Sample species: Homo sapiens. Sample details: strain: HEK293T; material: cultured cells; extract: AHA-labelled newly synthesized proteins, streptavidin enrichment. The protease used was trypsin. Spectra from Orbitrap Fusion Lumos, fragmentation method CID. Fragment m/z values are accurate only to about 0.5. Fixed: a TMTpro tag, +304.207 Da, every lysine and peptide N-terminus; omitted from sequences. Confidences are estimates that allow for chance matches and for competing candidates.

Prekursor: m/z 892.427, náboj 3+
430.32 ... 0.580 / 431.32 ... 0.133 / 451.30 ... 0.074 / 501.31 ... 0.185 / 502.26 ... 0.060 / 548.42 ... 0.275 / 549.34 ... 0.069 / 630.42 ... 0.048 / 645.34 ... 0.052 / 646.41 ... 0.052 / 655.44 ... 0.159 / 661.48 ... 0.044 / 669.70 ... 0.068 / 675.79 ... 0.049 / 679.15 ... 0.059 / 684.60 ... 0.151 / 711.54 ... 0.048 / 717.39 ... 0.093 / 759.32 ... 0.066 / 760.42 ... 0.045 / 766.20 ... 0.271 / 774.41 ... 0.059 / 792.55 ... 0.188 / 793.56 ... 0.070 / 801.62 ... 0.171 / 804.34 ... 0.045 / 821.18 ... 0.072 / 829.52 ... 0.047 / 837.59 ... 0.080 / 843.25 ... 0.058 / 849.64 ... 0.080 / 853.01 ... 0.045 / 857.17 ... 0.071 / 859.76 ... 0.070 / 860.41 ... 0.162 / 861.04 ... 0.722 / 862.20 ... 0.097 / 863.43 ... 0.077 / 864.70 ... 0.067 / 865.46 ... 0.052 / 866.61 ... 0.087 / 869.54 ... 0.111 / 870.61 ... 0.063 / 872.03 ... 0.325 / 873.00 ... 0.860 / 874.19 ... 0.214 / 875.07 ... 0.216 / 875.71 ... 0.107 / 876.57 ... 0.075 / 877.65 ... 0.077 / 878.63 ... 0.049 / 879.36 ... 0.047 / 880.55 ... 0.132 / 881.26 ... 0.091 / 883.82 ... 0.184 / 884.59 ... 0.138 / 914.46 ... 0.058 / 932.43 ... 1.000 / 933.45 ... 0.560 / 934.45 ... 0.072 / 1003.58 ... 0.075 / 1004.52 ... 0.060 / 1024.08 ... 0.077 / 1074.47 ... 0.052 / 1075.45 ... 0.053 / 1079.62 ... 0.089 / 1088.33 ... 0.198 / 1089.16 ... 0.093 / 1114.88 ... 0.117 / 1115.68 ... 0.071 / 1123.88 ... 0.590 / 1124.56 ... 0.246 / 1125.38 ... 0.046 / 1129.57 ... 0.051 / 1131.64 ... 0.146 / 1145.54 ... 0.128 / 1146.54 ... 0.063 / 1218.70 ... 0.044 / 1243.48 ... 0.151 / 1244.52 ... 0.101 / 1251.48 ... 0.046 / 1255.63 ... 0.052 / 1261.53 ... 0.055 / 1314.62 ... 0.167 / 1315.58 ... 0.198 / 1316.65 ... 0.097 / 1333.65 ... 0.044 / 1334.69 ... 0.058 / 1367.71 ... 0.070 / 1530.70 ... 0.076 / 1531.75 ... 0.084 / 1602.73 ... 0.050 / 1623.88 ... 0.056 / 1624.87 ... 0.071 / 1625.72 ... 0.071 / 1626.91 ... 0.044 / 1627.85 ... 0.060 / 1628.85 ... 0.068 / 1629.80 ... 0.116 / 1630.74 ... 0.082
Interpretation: GPEESQPPQLYAADEEEAPGTR [very strong]
Modifications: only the fixed ones
Theoretical neutral mass: 2674.2683 Da
Share of listed intensity explained: 40%
Backbone bonds with an ion: 12 of 21
From protein: Exosome complex component MTR3 (EXOSC6, Q5RKV6)
Residues: 10-31
Precursor neutral mass: 2674.259 Da
Order not fixed by the main ion series: G1-E4, P7-Q9, D14-E15, P19-R22
Matched peaks:
- y4, 430.32
- y5, 501.31
- y6, 630.42
- b10(2+), 684.60
- y13(2+), 711.54
- b4, 717.39
- y7, 759.32
- b11(2+), 766.20
- b12-H2O(2+), 792.55
- b12(2+), 801.62
- b5, 804.34
- y16(2+), 872.03
- b6-H2O, 914.46
- b6, 932.43
- b6 iso1, 933.45
- y9, 1003.58
- y9 iso1, 1004.52
- y10, 1074.47
- b17(2+), 1088.33
- b18(2+), 1123.88
- y11, 1145.54
- y11 iso1, 1146.54
- b10, 1367.71
- b11, 1530.70
- y14-H2O, 1531.75
- y15-NH3, 1629.80
- y15-NH3 iso1, 1630.74